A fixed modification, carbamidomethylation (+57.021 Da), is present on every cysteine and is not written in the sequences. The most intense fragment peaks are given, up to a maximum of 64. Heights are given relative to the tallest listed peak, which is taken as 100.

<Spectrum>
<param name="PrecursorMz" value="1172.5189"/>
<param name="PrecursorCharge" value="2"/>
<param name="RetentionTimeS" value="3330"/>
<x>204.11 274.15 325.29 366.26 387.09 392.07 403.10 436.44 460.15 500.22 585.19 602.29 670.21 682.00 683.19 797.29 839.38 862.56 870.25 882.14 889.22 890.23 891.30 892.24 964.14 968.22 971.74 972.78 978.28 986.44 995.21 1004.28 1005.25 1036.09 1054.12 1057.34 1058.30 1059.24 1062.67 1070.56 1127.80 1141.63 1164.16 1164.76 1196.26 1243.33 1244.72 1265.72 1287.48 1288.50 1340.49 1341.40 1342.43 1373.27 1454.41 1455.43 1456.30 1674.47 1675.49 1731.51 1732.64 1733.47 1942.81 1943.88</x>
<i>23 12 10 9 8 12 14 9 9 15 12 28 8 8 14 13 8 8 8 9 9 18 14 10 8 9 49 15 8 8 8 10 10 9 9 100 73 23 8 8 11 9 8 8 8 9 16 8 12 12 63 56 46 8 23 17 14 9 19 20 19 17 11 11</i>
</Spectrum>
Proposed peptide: ICEPLGGYNPWPYNYQGCR (prob. 0.99)
Elemental formula: C105H146N28O30S2
Measured neutral mass: 2343.023 Da
Order not shown by the fragments: I1-C2, G7-Y8, P12-Y13, Y15-Q16, G17-R19
Labelled peaks: 392.07 (y_3), 683.19 (y_5), 797.29 (y_6), 1057.34 (y_8), 1243.33 (y_9), 1340.49 (y_10), 1454.41 (y_11), 1674.47 (y_13), 1731.51 (y_14), 971.74 (y_16++), 1036.09 (y_17++), 274.15 (b_2), 403.10 (b_3), 500.22 (b_4), 670.21 (b_6), 890.23 (b_8), 1004.28 (b_9), 1287.48 (b_11), 986.44 (b_9-H2O), 585.19 (a_5), 1058.30 (y_8 isotope), 1288.50 (b_11 isotope), 1341.40 (y_10 isotope), 1455.43 (y_11 isotope), 1732.64 (y_14 isotope)

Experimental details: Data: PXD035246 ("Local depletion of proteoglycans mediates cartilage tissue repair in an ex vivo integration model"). In terms of species, the sample is from Sus scrofa domesticus. Sample details: material: articular cartilage explant; medium: SILAC DMEM with 10% dialyzed FBS, heavy arginine and lysine. Proteins were digested with trypsin. Acquisition: HCD on Orbitrap Fusion Lumos. The fragment scans are low resolution (about ±0.5 m/z).